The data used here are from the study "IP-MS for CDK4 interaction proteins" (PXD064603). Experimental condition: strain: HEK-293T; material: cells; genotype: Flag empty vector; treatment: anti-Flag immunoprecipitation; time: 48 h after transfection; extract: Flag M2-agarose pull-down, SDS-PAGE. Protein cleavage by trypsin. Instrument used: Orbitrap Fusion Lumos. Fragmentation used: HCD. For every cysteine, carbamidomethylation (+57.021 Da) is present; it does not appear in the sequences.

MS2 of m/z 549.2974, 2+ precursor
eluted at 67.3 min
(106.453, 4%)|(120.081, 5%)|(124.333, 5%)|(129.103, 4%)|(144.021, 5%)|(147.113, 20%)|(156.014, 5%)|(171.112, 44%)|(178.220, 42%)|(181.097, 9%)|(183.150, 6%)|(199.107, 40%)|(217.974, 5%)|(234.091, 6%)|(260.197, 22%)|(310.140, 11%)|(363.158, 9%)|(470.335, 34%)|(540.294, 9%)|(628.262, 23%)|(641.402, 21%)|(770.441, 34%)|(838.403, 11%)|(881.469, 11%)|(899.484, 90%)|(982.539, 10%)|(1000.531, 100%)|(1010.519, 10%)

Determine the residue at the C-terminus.
K, that is, lysine.

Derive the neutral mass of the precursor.
1096.580 Da [(m/z − 1.00728) × 2].

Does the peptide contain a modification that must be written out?
No, there is none to report.

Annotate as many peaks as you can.
y1+ = 147.11, y2+ = 260.20, y4+ = 470.34, y6+ = 641.40, y7+ = 770.44, y8+ = 899.48, y9+ = 1000.53, b2+ = 199.11, b6+ = 628.26, b8+ = 838.40, y1-H2O+ = 129.10, y8-H2O+ = 881.47, b2-H2O+ = 181.10, b3-H2O+ = 310.14, a2+ = 171.11, p-H2O++ = 540.29

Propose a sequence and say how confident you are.
PTEEGNPLLK (prob. 99%)

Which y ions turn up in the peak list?
y1, y2, y4, y6, y7, y8 and y9.

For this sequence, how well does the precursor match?
The error is +3.5 ppm, given a calculated m/z of 549.2955.

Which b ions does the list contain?
b2, b6 and b8.